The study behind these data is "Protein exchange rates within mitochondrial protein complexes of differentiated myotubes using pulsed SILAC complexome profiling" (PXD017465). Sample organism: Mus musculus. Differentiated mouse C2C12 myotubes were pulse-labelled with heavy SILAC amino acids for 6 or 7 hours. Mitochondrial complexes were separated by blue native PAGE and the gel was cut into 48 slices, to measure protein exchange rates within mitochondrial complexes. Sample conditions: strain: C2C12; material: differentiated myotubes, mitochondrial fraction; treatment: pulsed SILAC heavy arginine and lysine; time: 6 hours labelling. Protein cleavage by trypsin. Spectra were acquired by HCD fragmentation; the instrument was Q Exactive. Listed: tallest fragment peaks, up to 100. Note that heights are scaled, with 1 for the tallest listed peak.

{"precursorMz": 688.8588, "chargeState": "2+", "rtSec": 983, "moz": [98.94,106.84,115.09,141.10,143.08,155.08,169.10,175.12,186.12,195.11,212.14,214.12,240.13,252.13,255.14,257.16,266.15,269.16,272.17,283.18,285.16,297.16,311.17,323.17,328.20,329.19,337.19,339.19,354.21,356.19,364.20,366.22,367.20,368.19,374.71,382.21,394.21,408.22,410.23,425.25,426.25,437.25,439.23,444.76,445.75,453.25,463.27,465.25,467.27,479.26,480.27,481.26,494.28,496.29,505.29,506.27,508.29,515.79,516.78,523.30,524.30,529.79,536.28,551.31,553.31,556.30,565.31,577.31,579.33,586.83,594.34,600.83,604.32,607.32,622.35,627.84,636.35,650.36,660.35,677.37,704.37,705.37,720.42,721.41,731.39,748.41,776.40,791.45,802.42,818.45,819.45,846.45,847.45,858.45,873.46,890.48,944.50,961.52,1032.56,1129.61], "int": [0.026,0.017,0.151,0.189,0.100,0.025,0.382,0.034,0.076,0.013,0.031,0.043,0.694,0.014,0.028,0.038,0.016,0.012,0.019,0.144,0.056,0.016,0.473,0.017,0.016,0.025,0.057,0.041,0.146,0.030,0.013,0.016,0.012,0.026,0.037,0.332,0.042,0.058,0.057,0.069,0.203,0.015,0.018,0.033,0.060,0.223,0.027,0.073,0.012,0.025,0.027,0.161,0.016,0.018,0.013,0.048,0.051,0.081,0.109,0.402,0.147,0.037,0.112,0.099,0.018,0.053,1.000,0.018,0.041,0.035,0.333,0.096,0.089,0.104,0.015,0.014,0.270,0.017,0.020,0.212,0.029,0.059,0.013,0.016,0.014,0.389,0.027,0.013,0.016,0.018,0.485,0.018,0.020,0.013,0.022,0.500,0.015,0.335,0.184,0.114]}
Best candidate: unidentified
Precursor neutral mass: 1375.703 Da